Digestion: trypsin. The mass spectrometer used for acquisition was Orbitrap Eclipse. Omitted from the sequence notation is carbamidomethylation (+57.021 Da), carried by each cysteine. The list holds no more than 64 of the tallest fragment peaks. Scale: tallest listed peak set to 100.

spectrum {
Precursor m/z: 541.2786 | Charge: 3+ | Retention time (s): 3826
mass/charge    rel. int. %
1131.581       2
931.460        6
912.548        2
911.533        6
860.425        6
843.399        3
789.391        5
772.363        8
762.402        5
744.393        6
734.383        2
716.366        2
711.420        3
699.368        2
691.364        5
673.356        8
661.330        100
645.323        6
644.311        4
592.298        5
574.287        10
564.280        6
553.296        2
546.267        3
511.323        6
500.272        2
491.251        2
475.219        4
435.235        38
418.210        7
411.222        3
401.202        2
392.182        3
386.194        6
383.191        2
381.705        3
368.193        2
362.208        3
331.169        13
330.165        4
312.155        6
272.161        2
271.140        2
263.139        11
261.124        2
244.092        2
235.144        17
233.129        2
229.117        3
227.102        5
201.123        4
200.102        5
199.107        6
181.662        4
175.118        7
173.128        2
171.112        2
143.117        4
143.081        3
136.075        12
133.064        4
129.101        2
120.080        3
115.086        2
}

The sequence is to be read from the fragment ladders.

The precursor at m/z 541.2786, charge 3+, has a neutral mass of 1620.814 Da.

From a start of water plus a proton (19.018), the y ions read from the C-terminal end:
y1 175.118: +156.100 = R
y3 435.235: +260.117 = a gap (could be L/I + M(+15.99), or P + Y, in either order)
y4 564.280: +129.045 = E
y5 661.330: +97.050 = P
y6 789.391: +128.061 = Q
y7 860.425: +71.034 = A
y8 931.460: +71.035 = A
y10 1131.581: +200.121 = a gap (could be L/I + S, or T + V, in either order)
Gap between the last y ion and the whole peptide (MH+): 490.24 = an open gap

b series, N-terminal end first, starting from the mass of a proton (1.007):
b2 263.139: +262.132 = a gap (could be V + Y, in either order)
b3 362.208: +99.069 = V
b4 491.251: +129.043 = E
b5 592.298: +101.047 = T
b6 691.364: +99.066 = V
b7 762.402: +71.038 = A

Sequence with mass gaps: [262.132]VETVAAQPE[260.117]R.

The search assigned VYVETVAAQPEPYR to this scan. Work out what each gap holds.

262.132: VY, 262.132 by calculation
260.117: PY, 260.116 by calculation
The whole peptide comes to 1620.815 Da, against 1620.814 measured.

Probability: 99%
Fragment matches: {"y1 +R": 175.118, "y3 +PY": 435.235, "y4 +E": 564.280, "y5 +P": 661.330, "y5 2+": 331.169, "y6 +Q": 789.391, "y7 +A": 860.425, "y8 +A": 931.460, "y10 +TV": 1131.581, "b2 +VY": 263.139, "b3 +V": 362.208, "b4 +E": 491.251, "b5 +T": 592.298, "b6 +V": 691.364, "b7 +A": 762.402, "y3-NH3": 418.210, "y4-H2O": 546.267, "y5-NH3": 644.311, "y6-NH3": 772.363, "y6-H2O 2+": 386.194, "y7-NH3": 843.399, "b5-H2O": 574.287, "b6-H2O": 673.356, "b7-H2O": 744.393, "a2": 235.144, "int(AA-CO)": 115.086, "int(AA)": 143.081, "int(VA-CO)": 143.117, "int(VA)": 171.112, "int(TV-CO)": 173.128, "int(PE-CO)": 199.107, "int(AQ)": 200.102, "int(TV)": 201.123, "int(PE)": 227.102, "int(VE)": 229.117, "int(PY-CO)": 233.129, "int(PY)": 261.124, "int(AAQ)": 271.140, "int(TVA)": 272.161, "int(VET-H2O)": 312.155, "int(VET)": 330.165, "int(AAQP)": 368.193, "int(YVE)": 392.182, "int(ETVA)": 401.202, "Y immonium": 136.075}